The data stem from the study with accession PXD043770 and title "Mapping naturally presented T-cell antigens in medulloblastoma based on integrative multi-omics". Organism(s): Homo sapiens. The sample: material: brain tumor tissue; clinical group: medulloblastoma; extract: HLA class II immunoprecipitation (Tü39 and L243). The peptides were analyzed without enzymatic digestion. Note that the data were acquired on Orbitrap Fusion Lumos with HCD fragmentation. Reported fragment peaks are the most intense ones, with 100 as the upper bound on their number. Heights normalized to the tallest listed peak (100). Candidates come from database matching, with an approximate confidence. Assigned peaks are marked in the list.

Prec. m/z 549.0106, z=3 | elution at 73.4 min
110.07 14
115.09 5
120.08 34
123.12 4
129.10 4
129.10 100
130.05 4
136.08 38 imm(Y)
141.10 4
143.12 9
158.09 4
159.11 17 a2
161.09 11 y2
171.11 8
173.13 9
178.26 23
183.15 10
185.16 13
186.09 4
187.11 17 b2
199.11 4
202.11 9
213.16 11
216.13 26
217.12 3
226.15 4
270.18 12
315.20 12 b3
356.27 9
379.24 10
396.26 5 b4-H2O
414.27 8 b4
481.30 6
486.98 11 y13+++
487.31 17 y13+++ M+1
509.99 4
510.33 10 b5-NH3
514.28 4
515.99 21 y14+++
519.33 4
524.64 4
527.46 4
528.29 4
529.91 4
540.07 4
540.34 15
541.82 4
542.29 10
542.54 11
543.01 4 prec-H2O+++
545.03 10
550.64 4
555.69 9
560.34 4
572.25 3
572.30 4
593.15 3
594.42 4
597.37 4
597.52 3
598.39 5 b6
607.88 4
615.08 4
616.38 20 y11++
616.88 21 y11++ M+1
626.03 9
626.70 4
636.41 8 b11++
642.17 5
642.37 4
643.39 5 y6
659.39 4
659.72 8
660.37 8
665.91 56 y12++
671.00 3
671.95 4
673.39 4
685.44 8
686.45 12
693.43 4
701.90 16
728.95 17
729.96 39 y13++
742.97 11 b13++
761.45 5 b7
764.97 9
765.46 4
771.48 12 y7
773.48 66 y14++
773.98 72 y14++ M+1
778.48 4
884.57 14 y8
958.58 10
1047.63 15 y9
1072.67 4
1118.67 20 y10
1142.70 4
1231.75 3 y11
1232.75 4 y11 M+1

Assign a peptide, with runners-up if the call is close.
VSKVIAYLKRLVNAA (99%)